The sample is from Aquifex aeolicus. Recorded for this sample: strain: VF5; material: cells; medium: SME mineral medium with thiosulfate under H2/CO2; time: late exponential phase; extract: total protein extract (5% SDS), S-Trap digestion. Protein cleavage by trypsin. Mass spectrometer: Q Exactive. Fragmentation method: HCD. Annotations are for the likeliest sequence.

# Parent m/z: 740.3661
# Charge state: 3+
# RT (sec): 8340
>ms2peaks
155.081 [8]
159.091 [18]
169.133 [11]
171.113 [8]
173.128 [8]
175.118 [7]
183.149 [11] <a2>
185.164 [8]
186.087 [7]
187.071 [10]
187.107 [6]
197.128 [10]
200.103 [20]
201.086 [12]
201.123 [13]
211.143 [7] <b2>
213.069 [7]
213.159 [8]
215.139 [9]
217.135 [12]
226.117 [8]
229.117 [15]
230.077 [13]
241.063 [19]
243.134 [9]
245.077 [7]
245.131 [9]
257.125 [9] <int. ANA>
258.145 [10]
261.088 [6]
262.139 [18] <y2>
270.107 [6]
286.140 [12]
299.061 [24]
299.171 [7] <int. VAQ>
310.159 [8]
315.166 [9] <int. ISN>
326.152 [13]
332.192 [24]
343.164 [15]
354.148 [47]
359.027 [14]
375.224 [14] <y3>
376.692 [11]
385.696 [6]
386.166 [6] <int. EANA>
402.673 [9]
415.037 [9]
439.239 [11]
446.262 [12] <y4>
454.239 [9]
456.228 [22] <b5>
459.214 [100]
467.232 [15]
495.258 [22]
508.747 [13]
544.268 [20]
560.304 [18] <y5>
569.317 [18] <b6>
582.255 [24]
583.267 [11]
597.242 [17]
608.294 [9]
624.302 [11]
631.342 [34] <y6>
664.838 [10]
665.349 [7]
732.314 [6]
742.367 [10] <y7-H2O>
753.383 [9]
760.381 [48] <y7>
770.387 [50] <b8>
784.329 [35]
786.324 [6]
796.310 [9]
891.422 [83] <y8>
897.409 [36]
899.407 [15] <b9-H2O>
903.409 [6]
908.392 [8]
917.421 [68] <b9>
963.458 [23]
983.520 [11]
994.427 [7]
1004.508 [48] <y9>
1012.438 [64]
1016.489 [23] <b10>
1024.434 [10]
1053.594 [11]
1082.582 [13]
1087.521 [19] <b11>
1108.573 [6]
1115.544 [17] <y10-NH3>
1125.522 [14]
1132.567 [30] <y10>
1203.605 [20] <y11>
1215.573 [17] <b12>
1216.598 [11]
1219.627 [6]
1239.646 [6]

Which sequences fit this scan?
- IPGGMISNM[+15.9949]VAQLMEANALDK	95%

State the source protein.
Pyruvate carboxylase c-terminal domain (pycA, O67484), residues 321 to 341.

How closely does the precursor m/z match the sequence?
Compared with the calculated m/z (740.3671), the error amounts to -1.4 ppm.